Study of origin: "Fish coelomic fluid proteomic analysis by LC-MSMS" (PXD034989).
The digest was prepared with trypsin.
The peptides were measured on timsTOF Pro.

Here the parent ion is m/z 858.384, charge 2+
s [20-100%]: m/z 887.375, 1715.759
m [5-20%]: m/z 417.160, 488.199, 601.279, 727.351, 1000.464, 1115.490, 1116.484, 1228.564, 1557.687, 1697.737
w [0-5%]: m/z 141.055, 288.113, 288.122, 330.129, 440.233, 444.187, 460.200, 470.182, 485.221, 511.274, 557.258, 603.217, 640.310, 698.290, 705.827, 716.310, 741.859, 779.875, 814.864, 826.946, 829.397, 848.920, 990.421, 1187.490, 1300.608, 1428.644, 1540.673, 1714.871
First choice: SAEEALDIC(+57.02)SEAHQR - near certain, 99%
Mods: carbamidomethylation on C9; Molecular formula: C68H110N22O28S; Calculated mass: 1714.7581 Da; Bond coverage: 12 of 14; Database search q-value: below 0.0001; Neutral mass: 1714.753 Da; Residues the ladder does not order: H13-R15
Ion assignments: y3 at 440.233; y4 at 511.274; y5 at 640.310; y6 at 727.351; y7 at 887.375; y7(2+) at 444.187; y8 at 1000.464; y9 at 1115.490; y10 at 1228.564; y12 at 1428.644; y13 at 1557.687; y14(2+) at 814.864; b3 at 288.122; b4 at 417.160; b5 at 488.199; b6 at 601.279; b7 at 716.310; b8 at 829.397; y12-H2O(2+) at 705.827; y13-NH3 at 1540.673; b5-H2O at 470.182; b7-H2O at 698.290; b11-H2O at 1187.490; a5 at 460.200; precursor at 1715.759; internal-AEE at 330.129